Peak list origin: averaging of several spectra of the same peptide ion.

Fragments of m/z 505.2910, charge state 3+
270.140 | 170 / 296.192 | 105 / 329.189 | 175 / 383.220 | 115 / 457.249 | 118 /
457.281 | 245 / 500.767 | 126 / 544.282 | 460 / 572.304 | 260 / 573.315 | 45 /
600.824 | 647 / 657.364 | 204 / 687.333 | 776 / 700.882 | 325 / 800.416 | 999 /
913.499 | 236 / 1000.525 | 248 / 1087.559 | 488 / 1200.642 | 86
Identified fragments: 296.192 -> b3-H2O, 329.189 -> y3, 457.249 -> y8++, 457.281 -> y4, 500.767 -> y9++, 544.282 -> y10++, 572.304 -> y5, 573.315 -> y5 isotope, 600.824 -> y11++, 657.364 -> y12++, 687.333 -> y6, 700.882 -> y13++, 800.416 -> y7, 913.499 -> y8, 1000.525 -> y9, 1087.559 -> y10, 1200.642 -> y11
Peptide call: LSIISSILDDKPGR (confidence 99%)
Elemental formula: C66H116N18O22
Monoisotopic mass: 1512.8512 Da
Residues the ladder does not order: P12-R14

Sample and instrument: The analysed material came from Zea mays. Fragmentation | CID.